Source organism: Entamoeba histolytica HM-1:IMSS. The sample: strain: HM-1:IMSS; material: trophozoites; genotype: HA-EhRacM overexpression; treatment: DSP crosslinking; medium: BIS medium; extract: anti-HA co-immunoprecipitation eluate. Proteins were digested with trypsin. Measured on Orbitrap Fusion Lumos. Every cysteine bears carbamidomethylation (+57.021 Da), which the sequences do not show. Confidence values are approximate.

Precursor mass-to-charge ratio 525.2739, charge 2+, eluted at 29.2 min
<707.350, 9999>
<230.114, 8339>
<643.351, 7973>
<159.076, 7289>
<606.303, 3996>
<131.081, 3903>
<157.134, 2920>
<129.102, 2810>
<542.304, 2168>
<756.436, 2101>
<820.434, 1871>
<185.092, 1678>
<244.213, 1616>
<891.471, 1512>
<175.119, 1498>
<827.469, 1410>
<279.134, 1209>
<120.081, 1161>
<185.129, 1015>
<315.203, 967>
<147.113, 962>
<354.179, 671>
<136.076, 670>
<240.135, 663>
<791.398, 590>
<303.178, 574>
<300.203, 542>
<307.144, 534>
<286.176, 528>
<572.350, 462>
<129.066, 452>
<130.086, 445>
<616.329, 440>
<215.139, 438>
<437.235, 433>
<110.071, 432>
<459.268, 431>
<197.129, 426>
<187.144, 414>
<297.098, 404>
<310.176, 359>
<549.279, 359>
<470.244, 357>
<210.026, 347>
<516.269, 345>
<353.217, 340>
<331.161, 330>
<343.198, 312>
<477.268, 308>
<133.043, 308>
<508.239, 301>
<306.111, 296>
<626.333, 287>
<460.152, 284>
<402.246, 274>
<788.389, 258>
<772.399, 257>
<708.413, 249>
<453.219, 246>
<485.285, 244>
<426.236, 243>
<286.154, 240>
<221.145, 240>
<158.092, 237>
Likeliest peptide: SAAITGM(ox)VQR (confidence 0.99)
Mods: oxidation on M7; Molecular formula: C42H76N14O15S; Mass error: -0.3 ppm; Matched intensity: 76%; Cleavages seen: 8 of 9; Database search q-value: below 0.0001; Source protein: Adhesin 112 (EhADH112) (EHI_181220, A0A8U0WNY2); Taxon: Entamoeba histolytica; Order not shown by the fragments: S1-A2
Peak annotations: a2+ 131.08, internal-AI-CO 157.13, y1-NH3+ 158.09, b2+ 159.08, y1+ 175.12, internal-AI 185.13, internal-IT-CO 187.14, internal-IT-H2O 197.13, internal-IT 215.14, b3+ 230.11, y2-NH3+ 286.15, internal-AIT 286.18, y2+ 303.18, internal-TGM(ox) 306.11, a4+ 315.20, b4+ 343.20, y6++ 354.18, y3+ 402.25, b5-H2O+ 426.24, y8-H2O++ 437.24, y4-CH4SO+ 485.29, precursor-H2O++ 516.27, y5-CH4SO+ 542.30, y4+ 549.28, y5+ 606.30, y6-CH4SO+ 643.35, y6+ 707.35, y7-CH4SO+ 756.44, y7+ 820.43, y8-CH4SO+ 827.47, y8+ 891.47